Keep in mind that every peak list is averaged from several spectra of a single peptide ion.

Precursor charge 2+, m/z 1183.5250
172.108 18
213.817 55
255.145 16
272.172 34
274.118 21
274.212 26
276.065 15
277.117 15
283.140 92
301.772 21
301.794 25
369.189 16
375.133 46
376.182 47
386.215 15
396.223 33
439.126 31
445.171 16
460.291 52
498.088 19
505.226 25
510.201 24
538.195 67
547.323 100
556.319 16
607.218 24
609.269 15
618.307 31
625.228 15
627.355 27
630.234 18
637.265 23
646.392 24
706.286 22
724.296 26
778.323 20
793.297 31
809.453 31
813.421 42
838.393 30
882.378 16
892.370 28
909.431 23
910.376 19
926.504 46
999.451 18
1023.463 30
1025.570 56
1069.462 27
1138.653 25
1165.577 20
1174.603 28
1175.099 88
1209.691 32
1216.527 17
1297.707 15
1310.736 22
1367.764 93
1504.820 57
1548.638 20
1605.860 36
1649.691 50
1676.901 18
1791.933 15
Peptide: SAYPGQITSNMFC(+57.02)AGYLEGGKD (90%)
Modifications: carbamidomethylation on C13
Calculated monoisotopic mass: 2365.0355 Da
Explained intensity: 13%
Order not fixed by the main ion series: S1-I7, S9-M11, G15-Y16, G19-D22
What each peak is: 376.182 y(4), 505.226 y(5), 618.307 y(6), 838.393 y(8), 909.431 y(9), 1069.462 y(10), 1216.527 y(11), 1548.638 y(14), 1649.691 y(15)

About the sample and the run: The biological source of the sample is Escherichia coli. The technique used to fragment the peptides was HCD.